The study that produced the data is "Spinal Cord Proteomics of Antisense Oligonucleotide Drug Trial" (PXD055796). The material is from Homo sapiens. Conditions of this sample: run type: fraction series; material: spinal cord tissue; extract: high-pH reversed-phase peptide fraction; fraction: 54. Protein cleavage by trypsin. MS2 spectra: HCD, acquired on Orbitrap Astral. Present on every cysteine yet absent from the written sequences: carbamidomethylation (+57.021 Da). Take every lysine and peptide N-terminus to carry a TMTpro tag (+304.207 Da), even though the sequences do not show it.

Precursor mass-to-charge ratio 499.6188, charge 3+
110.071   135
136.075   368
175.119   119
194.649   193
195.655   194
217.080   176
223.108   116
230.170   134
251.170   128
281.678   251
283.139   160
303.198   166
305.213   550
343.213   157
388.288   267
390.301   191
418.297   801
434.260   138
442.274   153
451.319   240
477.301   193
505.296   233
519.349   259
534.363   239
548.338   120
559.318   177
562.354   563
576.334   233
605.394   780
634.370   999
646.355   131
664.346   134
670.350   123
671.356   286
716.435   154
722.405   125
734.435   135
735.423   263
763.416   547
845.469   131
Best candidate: ITDEEAT(-h2o)K (prob. 0.90)
Modified residues: dehydration on T7
Calculated mass: 1495.8379 Da
Explained intensity: 54%
Bond coverage: 7 of 7
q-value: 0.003
Organism: Homo sapiens
Measured neutral mass: 1495.835 Da
Residues whose order the peaks leave open: none
Annotated peaks: 451.319 -> y1; 534.363 -> y2; 605.394 -> y3; 303.198 -> y3 2+; 734.435 -> y4; 418.297 -> b1; 519.349 -> b2; 634.370 -> b3; 763.416 -> b4; 716.435 -> y4-H2O; 845.469 -> y5-H2O; 390.301 -> a1; 735.423 -> a4; 217.080 -> int(TD); 305.213 -> intact tag